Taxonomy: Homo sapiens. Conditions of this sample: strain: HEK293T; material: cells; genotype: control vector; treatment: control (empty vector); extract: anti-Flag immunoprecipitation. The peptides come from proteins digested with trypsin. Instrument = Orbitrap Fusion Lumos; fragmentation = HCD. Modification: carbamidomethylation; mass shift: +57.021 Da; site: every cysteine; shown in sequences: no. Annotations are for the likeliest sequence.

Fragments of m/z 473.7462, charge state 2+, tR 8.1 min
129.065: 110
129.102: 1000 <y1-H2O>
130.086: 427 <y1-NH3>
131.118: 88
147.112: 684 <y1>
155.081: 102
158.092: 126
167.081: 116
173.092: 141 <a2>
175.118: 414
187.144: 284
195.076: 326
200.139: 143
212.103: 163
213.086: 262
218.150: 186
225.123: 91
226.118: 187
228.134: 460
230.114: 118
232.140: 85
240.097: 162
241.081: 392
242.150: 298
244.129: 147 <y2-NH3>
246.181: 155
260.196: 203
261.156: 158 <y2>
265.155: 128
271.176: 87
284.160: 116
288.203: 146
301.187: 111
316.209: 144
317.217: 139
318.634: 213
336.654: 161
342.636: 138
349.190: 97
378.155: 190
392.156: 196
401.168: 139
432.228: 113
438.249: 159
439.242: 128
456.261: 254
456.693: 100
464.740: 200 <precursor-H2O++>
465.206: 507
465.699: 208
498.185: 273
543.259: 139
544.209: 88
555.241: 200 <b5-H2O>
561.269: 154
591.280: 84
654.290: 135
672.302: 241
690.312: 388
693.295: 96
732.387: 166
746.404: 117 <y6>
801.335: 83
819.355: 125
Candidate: EADKEINK
P(correct): 90%
Competing matches: none
Monoisotopic mass: 945.4767 Da | Share of listed intensity explained: 24% | Bonds covered: 3 of 7 | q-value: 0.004 | From protein: Protein PBDC1 (PBDC1, Q9BVG4) | Species: Homo sapiens